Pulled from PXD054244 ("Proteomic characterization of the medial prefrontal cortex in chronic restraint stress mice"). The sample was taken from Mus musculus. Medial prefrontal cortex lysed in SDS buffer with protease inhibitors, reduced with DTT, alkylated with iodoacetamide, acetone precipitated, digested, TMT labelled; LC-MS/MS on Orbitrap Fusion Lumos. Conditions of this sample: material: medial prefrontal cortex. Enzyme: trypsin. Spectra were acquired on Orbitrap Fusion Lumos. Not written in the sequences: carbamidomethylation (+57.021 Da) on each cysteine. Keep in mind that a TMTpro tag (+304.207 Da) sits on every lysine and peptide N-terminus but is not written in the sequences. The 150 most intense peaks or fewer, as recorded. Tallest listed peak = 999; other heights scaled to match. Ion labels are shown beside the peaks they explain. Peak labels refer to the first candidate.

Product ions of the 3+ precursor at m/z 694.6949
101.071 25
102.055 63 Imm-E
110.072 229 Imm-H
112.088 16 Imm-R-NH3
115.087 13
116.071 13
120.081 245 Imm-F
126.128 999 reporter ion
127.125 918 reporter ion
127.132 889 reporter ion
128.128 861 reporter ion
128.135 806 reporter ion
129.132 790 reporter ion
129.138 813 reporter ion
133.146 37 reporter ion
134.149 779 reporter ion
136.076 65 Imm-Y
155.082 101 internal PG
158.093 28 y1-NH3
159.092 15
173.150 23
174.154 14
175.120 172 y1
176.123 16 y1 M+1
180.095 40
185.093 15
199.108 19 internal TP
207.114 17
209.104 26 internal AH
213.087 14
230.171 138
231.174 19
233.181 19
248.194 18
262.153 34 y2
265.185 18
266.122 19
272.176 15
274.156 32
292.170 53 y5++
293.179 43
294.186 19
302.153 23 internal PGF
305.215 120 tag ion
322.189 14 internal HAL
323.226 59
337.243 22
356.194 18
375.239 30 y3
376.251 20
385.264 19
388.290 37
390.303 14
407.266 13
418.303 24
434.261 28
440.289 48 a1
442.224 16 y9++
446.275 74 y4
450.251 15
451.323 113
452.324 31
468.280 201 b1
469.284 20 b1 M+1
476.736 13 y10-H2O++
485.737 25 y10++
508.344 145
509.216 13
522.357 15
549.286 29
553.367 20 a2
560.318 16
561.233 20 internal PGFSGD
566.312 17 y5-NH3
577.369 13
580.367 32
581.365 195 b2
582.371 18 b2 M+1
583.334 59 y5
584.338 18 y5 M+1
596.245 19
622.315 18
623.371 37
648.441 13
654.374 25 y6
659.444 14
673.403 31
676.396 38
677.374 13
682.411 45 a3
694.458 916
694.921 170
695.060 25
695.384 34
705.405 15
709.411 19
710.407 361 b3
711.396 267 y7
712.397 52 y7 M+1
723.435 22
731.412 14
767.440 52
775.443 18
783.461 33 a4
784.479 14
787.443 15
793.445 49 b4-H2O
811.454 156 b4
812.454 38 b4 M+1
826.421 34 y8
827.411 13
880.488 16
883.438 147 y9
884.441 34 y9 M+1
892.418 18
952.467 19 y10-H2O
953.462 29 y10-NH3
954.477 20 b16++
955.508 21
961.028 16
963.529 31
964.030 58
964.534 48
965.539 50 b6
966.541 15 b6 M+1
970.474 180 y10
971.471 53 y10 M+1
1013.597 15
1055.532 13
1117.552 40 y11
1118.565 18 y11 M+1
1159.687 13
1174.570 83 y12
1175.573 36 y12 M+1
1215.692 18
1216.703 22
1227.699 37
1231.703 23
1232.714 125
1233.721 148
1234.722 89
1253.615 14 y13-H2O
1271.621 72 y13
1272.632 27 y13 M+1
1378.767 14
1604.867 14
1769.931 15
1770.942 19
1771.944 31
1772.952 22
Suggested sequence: YLETPGFSGDGAHALSR, probability 99%
Modified residues: only the fixed ones; Molecular formula: C86[13C]7H141N23[15N]2O29; Calculated mass: 2081.0503 Da; Mass error: +6.1 ppm; Matched intensity: 75%; Backbone bonds with an ion: 16 of 16; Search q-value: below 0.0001; Protein match: Protein N-lysine methyltransferase METTL21D (Vcpkmt, Q8C436); Protein's organism: Mus musculus; Observed mass: 2081.063 Da; Order not shown by the fragments: none